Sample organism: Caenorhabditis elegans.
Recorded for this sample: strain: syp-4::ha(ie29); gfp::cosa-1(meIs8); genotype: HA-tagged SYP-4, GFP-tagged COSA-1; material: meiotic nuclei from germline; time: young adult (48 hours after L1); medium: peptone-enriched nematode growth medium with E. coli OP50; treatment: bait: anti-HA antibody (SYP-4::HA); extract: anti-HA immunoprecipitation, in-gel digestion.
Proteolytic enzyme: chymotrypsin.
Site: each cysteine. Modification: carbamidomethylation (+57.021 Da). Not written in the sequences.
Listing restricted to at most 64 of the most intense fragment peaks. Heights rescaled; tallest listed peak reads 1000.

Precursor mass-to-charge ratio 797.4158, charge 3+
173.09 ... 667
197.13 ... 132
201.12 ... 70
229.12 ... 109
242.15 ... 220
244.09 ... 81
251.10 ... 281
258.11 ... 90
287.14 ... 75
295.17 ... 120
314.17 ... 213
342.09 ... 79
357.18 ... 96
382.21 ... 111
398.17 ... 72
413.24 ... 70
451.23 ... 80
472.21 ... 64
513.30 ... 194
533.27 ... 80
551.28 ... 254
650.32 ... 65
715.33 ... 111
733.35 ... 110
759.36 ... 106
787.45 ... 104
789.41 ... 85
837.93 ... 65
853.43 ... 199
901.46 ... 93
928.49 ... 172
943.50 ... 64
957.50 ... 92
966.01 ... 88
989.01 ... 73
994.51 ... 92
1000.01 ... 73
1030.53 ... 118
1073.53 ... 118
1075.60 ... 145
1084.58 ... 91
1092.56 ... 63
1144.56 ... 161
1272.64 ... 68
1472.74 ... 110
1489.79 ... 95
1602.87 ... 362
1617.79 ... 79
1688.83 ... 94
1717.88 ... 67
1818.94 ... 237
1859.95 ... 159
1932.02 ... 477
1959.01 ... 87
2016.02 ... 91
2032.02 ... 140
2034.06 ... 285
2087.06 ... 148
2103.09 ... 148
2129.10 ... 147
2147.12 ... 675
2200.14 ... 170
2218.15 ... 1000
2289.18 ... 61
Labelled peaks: 173.09 (b(2)); 201.12 (int(IS)); 229.12 (int(DI)); 242.15 (y(2)-H2O); 287.14 (int(AGGT)); 382.21 (int(PGVQ)); 513.30 (y(5)); 650.32 (b(14)-NH3²⁺); 901.46 (b(10)); 943.50 (y(8)-H2O); 957.50 (y(17)-H2O²⁺); 1472.74 (y(13)-NH3); 1489.79 (y(13)); 1602.87 (y(14)); 1717.88 (y(15)); 1818.94 (y(16)); 1859.95 (b(18)-H2O); 1932.02 (y(17)); 2016.02 (y(18)-NH3); 2032.02 (b(20)); 2129.10 (y(20)-H2O); 2147.12 (y(20)); 2200.14 (y(21)-H2O); 2218.15 (y(21)); 2289.18 (y(22))
Possible identities: {"TAAGGTLTDISGRDIRYEPGVQL": "90%"}
Mods: none; Formula: C102H168N30O36; Precursor mass error: +0.8 ppm; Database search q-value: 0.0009; Source protein: 3'(2'),5'-bisphosphate nucleotidase 1 (bpnt-1, Q23493); Precursor neutral mass: 2389.226 Da